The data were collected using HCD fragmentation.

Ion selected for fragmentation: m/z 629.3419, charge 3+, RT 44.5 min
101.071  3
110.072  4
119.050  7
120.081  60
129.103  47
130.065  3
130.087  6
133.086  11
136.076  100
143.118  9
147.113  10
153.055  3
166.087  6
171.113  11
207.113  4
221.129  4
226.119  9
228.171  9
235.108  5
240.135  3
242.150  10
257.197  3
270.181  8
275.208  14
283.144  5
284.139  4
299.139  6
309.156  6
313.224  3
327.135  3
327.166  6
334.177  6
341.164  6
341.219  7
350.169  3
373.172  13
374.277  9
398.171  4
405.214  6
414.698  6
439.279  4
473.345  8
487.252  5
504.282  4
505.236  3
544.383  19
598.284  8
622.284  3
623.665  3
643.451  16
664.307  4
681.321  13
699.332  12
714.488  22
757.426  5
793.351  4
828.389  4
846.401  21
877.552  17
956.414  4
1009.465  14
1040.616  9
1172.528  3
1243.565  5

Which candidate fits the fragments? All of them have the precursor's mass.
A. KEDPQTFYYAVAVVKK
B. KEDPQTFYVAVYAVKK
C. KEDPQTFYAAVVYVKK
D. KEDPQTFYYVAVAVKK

The answer is A. Matched fragment ions of the b and y series: 21 for A, 14 for B, 14 for C and 17 for D.

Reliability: 99%
Ion assignments: y1+ (147.113), y2+ (275.208), y3+ (374.277), y4+ (473.345), y5+ (544.383), y6+ (643.451), y7+ (714.488), y8+ (877.552), y8++ (439.279), y9+ (1040.616), y13++ (757.426), b3+ (373.172), b5+ (598.284), b6+ (699.332), b6++ (350.169), b7+ (846.401), b8+ (1009.465), b8++ (505.236), b9+ (1172.528), b10+ (1243.565), b10++ (622.284), y1-H2O+ (129.103), y1-NH3+ (130.087), y2-H2O+ (257.197), b2-H2O+ (240.135), b6-H2O+ (681.321), b6-H2O++ (341.164), b7-H2O+ (828.389), b7-H2O++ (414.698), parent-NH3+++ (623.665), internal AV-CO (143.118), internal AV (171.113), internal YA-CO (207.113), internal PQ (226.119), internal VK (228.171), internal YA (235.108), internal AVA (242.150), internal VAV (270.181), internal YY-CO (299.139), internal PQT-H2O (309.156), internal YY (327.135), internal PQT (327.166), internal YAV (334.177), internal AVAV (341.219), internal YYA (398.171), internal YAVA (405.214), immonium Q (101.071), immonium F (120.081), immonium Y (136.076)